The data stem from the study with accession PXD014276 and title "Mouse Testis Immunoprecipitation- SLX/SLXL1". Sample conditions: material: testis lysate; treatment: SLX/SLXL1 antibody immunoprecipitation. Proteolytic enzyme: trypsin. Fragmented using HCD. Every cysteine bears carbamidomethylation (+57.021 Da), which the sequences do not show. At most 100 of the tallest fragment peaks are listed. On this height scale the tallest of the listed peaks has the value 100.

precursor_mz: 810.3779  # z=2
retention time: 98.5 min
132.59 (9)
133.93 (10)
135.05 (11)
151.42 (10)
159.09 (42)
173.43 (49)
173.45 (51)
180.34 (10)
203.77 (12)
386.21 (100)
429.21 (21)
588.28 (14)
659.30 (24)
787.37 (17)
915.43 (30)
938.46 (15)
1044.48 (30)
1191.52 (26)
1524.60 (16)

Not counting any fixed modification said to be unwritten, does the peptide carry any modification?
No modifications to list.

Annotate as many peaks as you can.
386.21 = y3 +PNR; 588.28 = y5 +SD; 787.37 = y7 +QA; 915.43 = y8 +Q; 1044.48 = y9 +E; 429.21 = b3 +LEW; 159.09 = imm. W

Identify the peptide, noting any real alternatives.
#1 LEWFEQQASDPNR - very high

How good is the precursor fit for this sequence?
Expected m/z 810.3761; deviation +2.3 ppm.

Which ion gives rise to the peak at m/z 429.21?
The peak at m/z 429.21 comes from b3, that is, the first 3 residues (LEW), charge 1+.

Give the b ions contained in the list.
b3.

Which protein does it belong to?
Coiled-coil domain-containing protein 87 (Ccdc87, Q8CDL9), residues 733 to 745.